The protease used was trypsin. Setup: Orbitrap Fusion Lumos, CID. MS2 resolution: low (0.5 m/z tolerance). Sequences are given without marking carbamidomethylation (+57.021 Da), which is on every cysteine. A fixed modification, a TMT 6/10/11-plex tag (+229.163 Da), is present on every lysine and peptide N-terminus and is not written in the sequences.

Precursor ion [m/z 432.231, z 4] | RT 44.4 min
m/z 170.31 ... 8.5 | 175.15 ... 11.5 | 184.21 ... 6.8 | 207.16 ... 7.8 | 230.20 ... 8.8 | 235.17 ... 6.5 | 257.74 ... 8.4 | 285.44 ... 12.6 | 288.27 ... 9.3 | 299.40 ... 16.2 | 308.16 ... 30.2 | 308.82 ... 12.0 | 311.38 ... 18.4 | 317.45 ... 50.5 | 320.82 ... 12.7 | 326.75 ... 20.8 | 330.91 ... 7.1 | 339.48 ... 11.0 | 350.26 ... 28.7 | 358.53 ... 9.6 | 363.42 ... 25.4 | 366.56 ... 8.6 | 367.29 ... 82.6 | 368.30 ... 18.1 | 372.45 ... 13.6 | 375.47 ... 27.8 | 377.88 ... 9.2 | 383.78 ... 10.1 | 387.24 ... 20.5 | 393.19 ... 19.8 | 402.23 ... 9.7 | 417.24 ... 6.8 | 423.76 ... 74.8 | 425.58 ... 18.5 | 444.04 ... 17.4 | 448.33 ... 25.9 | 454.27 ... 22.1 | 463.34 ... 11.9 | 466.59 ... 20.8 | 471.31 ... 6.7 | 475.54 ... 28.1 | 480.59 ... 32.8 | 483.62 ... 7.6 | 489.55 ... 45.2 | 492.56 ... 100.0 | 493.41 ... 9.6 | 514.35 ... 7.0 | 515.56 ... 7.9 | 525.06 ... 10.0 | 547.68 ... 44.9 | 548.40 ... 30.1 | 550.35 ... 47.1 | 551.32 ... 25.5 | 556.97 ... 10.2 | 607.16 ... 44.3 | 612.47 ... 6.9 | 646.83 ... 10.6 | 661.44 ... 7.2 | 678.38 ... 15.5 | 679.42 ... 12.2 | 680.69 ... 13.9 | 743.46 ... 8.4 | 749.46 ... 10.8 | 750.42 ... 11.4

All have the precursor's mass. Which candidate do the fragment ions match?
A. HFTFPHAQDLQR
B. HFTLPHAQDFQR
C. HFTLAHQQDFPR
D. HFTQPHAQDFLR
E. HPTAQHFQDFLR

Answer: D
Ion matches (b and y): 10 for A, 10 for B, 9 for C, 25 for D and 13 for E.

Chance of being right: 99%
Fragment matches: 492.56 (y8++); 367.29 (b1); 550.35 (y4); 489.55 (b6++); 607.16 (y10++); 480.59 (b10+++ or b6-H2O++); 308.16 (b3++); 375.47 (y6++); 368.30 (b1 M+1); 444.04 (y7++); 678.38 (y5); 680.69 (y11++); 372.45 (b4++); 175.15 (y1); 749.46 (y6); 525.06 (b7++); 288.27 (y2); 743.46 (b4); 257.74 (b2++); 661.44 (y5-NH3); 514.35 (b2); 417.24 (y3-H2O); 184.21 (b1++)